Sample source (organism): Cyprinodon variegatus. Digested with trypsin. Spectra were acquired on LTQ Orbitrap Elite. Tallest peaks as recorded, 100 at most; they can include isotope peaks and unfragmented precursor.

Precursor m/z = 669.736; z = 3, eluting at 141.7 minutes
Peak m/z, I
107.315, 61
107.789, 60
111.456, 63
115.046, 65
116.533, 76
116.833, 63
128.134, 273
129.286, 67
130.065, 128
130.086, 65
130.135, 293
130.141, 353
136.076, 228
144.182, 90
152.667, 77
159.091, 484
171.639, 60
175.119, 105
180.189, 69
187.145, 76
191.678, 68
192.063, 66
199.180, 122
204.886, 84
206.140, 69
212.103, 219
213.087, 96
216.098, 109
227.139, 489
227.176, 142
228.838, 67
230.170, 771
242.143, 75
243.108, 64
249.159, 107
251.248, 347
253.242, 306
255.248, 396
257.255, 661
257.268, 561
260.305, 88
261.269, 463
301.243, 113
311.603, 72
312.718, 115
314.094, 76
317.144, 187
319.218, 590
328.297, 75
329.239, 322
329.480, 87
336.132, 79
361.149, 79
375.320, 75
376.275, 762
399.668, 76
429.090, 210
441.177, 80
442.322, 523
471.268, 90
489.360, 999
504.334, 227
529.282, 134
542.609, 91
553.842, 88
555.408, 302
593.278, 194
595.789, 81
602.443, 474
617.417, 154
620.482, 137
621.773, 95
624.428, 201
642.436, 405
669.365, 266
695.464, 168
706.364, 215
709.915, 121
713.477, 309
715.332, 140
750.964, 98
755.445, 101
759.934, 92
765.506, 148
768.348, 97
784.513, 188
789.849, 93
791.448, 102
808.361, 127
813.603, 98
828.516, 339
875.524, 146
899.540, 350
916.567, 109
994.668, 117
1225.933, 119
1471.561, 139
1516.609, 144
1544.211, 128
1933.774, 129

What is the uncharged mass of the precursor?
M = (m/z − 1.00728) × 3 = 2006.186 Da.

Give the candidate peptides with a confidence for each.
[TMT6plex]-VLISAADQNTYILK[TMT6plex], 0.99

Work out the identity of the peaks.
{"128.134": "reporter ion", "130.135": "reporter ion", "130.141": "reporter ion", "136.076": "Y immonium", "230.170": "intact tag", "301.243": "a(1)", "329.239": "b(1)", "376.275": "y(1)", "442.322": "b(2)", "489.360": "y(2)", "555.408": "b(3)", "602.443": "y(3)", "624.428": "b(4)-18", "642.436": "b(4)", "695.464": "b(5)-18", "713.477": "b(5)", "765.506": "y(4)", "784.513": "b(6)", "899.540": "b(7)"}